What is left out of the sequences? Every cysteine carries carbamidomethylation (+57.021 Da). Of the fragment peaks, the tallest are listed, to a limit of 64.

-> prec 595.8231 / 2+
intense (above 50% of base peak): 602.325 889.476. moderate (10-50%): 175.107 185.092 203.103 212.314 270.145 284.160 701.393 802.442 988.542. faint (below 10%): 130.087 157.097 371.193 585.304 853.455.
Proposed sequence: TTVSTVPTTQR
Match confidence: 0.99
PTMs: none | Molecular formula: C49H87N15O19 | Error: +1.2 ppm | Residues whose order the peaks leave open: P7-R11
Assignments: 602.325: y_5, 889.476: y_8, 185.092: b_2-H2O, 203.103: b_2, 988.542: y_9, 802.442: y_7, 284.160: b_3-H2O, 701.393: y_6, 175.107: a_2, 371.193: b_4-H2O, 585.304: y_5-NH3

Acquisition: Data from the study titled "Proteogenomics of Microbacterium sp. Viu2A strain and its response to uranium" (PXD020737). Organism: Microbacterium sp. Conditions of this sample: strain: Viu2A. Proteins were digested with trypsin. Spectrometer: Q Exactive HF.